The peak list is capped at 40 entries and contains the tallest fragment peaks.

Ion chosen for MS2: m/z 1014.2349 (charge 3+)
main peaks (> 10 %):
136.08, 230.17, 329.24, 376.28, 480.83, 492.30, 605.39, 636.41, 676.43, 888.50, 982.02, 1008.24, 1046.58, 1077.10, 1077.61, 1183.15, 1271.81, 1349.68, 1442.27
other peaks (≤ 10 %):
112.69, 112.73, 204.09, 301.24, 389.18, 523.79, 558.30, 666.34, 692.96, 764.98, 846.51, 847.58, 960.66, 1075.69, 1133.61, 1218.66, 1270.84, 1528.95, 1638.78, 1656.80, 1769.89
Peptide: [TMT6plex]-VYLAPDGTSSEYGSIPVDINK[TMT6plex]K[TMT6plex] - 0.99
Modifications: a TMT 6/10/11-plex tag on the N-terminus, a TMT 6/10/11-plex tag on K21 and a TMT 6/10/11-plex tag on K22
Calculated monoisotopic mass: 3039.6737 Da
Precursor mass error: +3.0 ppm
Explained intensity: 86%
Backbone bonds with an ion: 15 of 21
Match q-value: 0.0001
Source protein: Plexin-B2 (Plxnb2, A6K7K6)
Position in protein: 420-441
What each peak is:
136.08,immonium Y
230.17,tag ion
301.24,a1
329.24,b1
376.28,y1
480.83,y4++
492.30,b2
605.39,b3
636.41,y7++
676.43,b4
692.96,y8++
764.98,y10++
846.51,y11++
847.58,y3
888.50,b6
960.66,y4
1008.24,prec-H2O+++
1046.58,b8
1075.69,y5
1077.10,y16++
1133.61,b9
1183.15,y18++
1218.66,y19++
1271.81,y7
1349.68,b11
1528.95,y10
1638.78,b14-H2O
1656.80,b14
1769.89,b15

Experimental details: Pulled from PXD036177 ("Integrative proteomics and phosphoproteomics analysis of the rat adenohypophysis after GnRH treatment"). The sample comes from Rattus norvegicus. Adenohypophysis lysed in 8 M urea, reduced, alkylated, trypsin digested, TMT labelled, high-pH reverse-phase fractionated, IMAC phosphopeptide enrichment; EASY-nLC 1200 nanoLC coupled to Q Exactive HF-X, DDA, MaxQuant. Recorded for this sample: material: adenohypophysis; multiplexed conditions: negative control and GnRH (gonadorelin) treated. Enzyme: trypsin. Which fragmentation method? HCD.